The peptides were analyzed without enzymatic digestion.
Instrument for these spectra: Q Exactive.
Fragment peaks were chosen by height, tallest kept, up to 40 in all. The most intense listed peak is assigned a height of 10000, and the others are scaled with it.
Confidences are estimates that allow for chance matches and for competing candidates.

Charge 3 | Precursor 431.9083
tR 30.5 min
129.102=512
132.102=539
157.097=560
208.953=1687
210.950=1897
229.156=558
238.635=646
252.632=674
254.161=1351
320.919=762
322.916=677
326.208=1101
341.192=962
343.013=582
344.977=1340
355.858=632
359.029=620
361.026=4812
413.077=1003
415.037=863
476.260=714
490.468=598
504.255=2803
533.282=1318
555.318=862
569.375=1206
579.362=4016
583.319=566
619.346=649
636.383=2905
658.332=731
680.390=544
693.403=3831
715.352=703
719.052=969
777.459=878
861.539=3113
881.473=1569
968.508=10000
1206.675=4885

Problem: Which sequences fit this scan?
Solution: SPRYPGGPRPPL (prob. 0.99)

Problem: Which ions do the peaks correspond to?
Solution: 132.102 (y1+), 157.097 (a2+), 229.156 (y2+), 252.632 (b4++), 254.161 (PR internal), 326.208 (y3+), 341.192 (b3+), 476.260 (a4+), 504.255 (b4+), 533.282 (b10++), 555.318 (y10++), 579.362 (y5+), 636.383 (y6+), 658.332 (b6+), 693.403 (y7+), 715.352 (b7+), 968.508 (b9+), 1206.675 (y11+)

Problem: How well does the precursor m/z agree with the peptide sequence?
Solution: The theoretical m/z is 431.9069, which gives an error of +3.2 ppm.

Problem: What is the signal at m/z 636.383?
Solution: The m/z 636.383 peak is y6+, meaning the last 6 residues (GPRPPL), charge 1+.

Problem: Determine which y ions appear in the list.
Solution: y1, y2, y3, y5, y6, y7, y10 and y11.